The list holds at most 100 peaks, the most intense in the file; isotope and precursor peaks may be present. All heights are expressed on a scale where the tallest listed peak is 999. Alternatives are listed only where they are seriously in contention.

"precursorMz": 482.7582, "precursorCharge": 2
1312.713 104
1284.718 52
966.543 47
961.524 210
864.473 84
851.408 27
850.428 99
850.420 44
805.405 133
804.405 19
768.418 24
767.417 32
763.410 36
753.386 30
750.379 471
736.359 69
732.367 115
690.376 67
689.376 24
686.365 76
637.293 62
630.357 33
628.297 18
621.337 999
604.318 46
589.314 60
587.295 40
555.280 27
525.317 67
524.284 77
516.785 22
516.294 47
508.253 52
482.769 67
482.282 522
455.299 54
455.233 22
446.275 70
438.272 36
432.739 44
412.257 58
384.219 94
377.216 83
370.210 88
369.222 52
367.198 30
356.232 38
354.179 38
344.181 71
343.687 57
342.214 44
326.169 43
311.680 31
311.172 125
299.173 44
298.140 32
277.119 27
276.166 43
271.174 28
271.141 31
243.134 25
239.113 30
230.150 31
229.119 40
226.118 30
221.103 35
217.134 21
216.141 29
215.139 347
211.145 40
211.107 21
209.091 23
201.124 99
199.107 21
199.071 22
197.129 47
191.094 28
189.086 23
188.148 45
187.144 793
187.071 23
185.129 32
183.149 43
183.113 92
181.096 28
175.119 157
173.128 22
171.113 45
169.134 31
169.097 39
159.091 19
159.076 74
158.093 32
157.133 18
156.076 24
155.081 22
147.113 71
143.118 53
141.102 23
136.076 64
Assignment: TLEPFTTR (confidence 99%)
Calculated monoisotopic mass: 963.5025 Da
Mass error: -0.7 ppm
Explained intensity: 45%
Cleavages seen: 6 of 7
Source protein: Phosphinothricin N-acetyltransferase (bar, A0ABY3ZBT8)
Protein positions: 171-178
Neutral mass: 963.502 Da
Peak labels: y1-NH3 (158.093), y1 (175.119), a2 (187.144), a2 M+1 (188.148), b2-H2O (197.129), b2 (215.139), b2 M+1 (216.141), int LE (243.134), y2 (276.166), y5^2 (311.172), b3-H2O (326.169), b3 (344.181), y3 (377.216), y4 (524.284), y5 (621.337), y6-H2O (732.367), y6 (750.379)

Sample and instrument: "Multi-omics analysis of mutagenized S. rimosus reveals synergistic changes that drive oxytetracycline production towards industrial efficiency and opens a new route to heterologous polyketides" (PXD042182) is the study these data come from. The sample analysed here came from Streptomyces rimosus subsp. rimosus. Sample details: material: cells. For digestion, trypsin was used. The peptides were measured on Q Exactive HF. Fragments with a clear isotope pattern were recalculated as singly charged ions.